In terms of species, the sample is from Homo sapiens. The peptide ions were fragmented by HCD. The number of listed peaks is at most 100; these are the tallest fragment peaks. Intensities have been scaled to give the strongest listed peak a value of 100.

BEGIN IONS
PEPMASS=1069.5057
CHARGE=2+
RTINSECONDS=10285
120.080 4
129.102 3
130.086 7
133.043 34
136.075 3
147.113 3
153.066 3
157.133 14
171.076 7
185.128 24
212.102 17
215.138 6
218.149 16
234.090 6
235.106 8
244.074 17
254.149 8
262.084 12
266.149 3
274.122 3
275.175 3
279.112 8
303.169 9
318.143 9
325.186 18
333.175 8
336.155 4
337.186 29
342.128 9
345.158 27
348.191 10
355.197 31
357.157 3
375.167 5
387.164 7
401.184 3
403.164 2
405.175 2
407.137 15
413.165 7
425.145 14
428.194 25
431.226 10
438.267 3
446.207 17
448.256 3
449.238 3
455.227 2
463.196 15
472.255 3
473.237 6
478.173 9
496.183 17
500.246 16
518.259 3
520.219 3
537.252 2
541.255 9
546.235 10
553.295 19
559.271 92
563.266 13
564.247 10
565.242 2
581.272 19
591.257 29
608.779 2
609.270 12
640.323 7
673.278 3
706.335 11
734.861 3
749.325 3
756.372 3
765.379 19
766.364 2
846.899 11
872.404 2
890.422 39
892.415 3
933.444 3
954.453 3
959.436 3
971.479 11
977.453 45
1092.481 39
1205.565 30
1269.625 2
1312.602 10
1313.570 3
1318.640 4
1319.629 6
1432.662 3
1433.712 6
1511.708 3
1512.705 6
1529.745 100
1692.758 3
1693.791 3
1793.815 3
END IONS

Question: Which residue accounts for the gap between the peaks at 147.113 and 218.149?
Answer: That is a gap of 71.036, so it matches alanine (A) (residue mass 71.037).

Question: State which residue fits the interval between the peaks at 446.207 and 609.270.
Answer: The gap equals 163.063 and corresponds to tyrosine (Y), which has a residue mass of 163.063.

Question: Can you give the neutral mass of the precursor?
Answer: 2136.997 Da; that is (m/z − 1.00728) times 2.

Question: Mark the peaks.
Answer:
ion	m/z
y1+ +K	147.113
y2+ +A	218.149
y3+ +D	333.175
y5+ +PE	559.271
y8+ +PSF	890.422
y9+ +S	977.453
y10+ +D	1092.481
y11+ +L	1205.565
y12+ +L	1318.640
y14+ +PN	1529.745
y14++	765.379
y15++ +Y	846.899
b2+ +AL	185.128
b3+ +C(+57.02)	345.158
b4+ +T	446.207
b5+ +Y	609.270
b8+ +PNL	933.444
b13+	1432.662
y1-H2O+	129.102
y1-NH3+	130.086
y5-H2O+	541.255
y8-H2O+	872.404
y9-H2O+	959.436
y14-NH3+	1512.705
y14-H2O++	756.372
b4-H2O+	428.194
b5-H2O+	591.257
a2+	157.133
a5+	581.272
int PN	212.102
int C(+57.02)T-CO	234.090
int SF	235.106
int C(+57.02)T-H2O	244.074
int C(+57.02)T	262.084
int LC(+57.02)	274.122
int PNL	325.186
int PED	342.128
int LC(+57.02)T-H2O	357.157
int LC(+57.02)T	375.167
int C(+57.02)TY-H2O	407.137
int PEDA	413.165
int C(+57.02)TY	425.145
int PNLL	438.267
int PNLLD	553.295
int PNLLDS	640.323
int PSFPED	673.278
Imm-F	120.080
Imm-C(cam)	133.043
Imm-Y	136.075

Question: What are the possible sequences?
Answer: ALC(+57.02)TYPNLLDSPSFPEDAK
Probability correct: 0.99

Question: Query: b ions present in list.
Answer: b2, b3, b4, b5, b8 and b13.